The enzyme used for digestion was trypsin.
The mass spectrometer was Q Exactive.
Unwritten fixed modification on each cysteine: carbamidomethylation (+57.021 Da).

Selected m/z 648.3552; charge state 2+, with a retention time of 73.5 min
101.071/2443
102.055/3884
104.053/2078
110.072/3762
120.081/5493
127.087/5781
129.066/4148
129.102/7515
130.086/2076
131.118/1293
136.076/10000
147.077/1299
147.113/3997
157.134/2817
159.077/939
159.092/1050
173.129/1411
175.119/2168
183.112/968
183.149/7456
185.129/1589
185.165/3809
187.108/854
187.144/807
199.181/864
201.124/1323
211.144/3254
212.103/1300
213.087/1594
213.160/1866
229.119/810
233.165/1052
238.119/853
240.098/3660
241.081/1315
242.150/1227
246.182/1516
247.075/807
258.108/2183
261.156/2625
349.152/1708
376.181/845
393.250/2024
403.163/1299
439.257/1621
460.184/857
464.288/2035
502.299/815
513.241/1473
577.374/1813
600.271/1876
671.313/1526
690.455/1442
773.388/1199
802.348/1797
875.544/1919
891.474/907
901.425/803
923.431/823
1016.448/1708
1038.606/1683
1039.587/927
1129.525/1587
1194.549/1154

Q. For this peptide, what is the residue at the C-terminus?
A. Lysine (K)

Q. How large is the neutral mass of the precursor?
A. The calculation (m/z − 1.00728) × 2 returns 1294.696 Da.

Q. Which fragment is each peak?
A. {"136.076": "immonium Y", "129.102": "y1-H2O", "120.081": "immonium F", "147.113": "y1", "102.055": "a1", "240.098": "b2-H2O", "101.071": "immonium Q", "258.108": "b2", "130.086": "y1-NH3", "464.288": "y4", "393.250": "y3", "875.544": "y8", "577.374": "y5", "349.152": "int(QYG)", "1038.606": "y9", "246.182": "y2", "690.455": "y6", "241.081": "b2-NH3", "403.163": "b3-H2O", "460.184": "b4-H2O"}

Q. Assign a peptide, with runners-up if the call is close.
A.
1. EQYGQILAFVK, 0.99